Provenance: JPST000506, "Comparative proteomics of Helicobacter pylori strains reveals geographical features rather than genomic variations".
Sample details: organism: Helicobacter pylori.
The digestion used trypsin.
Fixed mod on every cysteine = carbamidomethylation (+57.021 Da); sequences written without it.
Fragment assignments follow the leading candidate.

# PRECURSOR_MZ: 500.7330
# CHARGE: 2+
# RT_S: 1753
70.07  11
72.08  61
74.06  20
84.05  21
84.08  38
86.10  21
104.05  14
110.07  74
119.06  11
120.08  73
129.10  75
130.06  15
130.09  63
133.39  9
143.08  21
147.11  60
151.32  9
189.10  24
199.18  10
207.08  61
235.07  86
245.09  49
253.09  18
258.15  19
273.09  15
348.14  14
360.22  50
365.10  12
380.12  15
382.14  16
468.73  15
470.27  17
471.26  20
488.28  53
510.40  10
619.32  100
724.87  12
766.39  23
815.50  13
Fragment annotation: 147.11: y1 +K | 360.22: y3 +NV | 488.28: y4 +Q | 619.32: y5 +M | 766.39: y6 +F | 235.07: b2 +M[Oxidation]S | 382.14: b3 +F | 129.10: y1-H2O | 130.09: y1-NH3 | 470.27: y4-H2O | 471.26: y4-NH3 | 207.08: a2 | 72.08: Imm-V | 84.05: Imm-Q-NH3 | 84.08: Imm-K-NH3 | 104.05: Imm-M | 120.08: Imm-F
Peptide candidates:
1. M[Oxidation]SFMQNVK 99%
Chemical formula: C42H69N11O13S2
Theoretical neutral mass: 999.4518 Da
Matched intensity: 67%
Species: Helicobacter pylori
Order taken from the database: M1-S2, N6-V7